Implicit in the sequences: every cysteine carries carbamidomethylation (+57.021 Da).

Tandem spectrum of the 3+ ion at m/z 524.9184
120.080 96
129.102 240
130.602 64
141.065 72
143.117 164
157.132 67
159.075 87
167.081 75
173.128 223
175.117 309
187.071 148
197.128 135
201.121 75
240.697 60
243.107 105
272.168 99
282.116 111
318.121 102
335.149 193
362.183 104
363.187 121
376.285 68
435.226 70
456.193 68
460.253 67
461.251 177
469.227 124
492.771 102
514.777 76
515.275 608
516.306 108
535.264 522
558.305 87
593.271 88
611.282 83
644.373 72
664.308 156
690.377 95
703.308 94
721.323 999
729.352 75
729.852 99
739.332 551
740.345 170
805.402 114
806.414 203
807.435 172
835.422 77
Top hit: SGHLSEAGLGESICR
Probability correct: 99%
Lower-ranked matches: -
Elemental formula: C63H105N21O24S; Calculated mass: 1571.7362 Da; Intensity explained: 48%; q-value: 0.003; Protein: Transmembrane matrix receptor MUP-4 (mup-4, Q21281); Protein's organism: Caenorhabditis elegans; Neutral mass: 1571.733 Da; Residues the ladder does not order: S1-H3, L4-E6, A7-G8, S12-I13
Fragment ions: int. GE-CO 159.075 | int. LS-CO 173.128 | y1 175.117 | int. GE 187.071 | int. LS 201.121 | b3 282.116 | y2-NH3 318.121 | y2 335.149 | y4 535.264 | b6-H2O 593.271 | b6 611.282 | y5 664.308 | y6-H2O 703.308 | y6 721.323 | b8 739.332

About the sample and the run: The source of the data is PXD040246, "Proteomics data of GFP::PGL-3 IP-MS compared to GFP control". In terms of species, the sample is from Caenorhabditis elegans. Digestion: trypsin. Fragmentation was carried out by HCD, with Orbitrap Exploris 480 as the instrument.